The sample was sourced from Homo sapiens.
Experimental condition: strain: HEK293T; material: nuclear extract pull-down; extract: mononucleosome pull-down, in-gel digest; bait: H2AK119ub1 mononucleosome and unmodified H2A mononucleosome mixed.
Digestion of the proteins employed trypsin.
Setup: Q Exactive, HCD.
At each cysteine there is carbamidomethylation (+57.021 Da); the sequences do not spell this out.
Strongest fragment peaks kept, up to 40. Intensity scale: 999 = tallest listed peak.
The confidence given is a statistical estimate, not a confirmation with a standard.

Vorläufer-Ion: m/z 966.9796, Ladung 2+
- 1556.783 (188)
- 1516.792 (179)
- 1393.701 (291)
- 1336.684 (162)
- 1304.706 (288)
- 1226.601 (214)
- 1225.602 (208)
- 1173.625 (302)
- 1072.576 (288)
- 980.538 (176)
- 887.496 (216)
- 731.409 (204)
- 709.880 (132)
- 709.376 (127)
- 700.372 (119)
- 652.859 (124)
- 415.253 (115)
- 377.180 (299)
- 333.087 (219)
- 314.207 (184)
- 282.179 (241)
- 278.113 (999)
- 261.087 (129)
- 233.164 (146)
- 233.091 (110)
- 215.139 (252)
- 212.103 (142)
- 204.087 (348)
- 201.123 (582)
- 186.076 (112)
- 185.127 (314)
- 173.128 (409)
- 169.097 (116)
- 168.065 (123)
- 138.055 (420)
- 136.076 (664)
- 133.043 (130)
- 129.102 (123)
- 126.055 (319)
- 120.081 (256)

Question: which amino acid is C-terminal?
Residue: arginine (R).

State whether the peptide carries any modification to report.
Yes (a heavy SILAC label on R17).

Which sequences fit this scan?
YNVYGYTGQGVFSNVVR[Label:13C(6)15N(4)]
Confidence: almost certain

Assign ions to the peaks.
120.08 -> imm. F, 136.08 -> imm. Y, 185.13 -> y1+, 261.09 -> b2-NH3+, 278.11 -> b2+, 377.18 -> b3+, 731.41 -> y6+, 887.50 -> y8+, 1072.58 -> y10+, 1173.63 -> y11+, 1336.68 -> y12+, 1393.70 -> y13+, 1556.78 -> y14+

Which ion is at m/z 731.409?
Peak m/z 731.409 -> y6+: the last 6 residues (FSNVVR), charge 1+.

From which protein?
Serine/threonine-protein kinase PRP4 homolog (PRP4K, Q13523), residues 687 to 703.

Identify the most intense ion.
m/z 278.113 is due to b2+, that is, the first 2 residues (YN), charge 1+.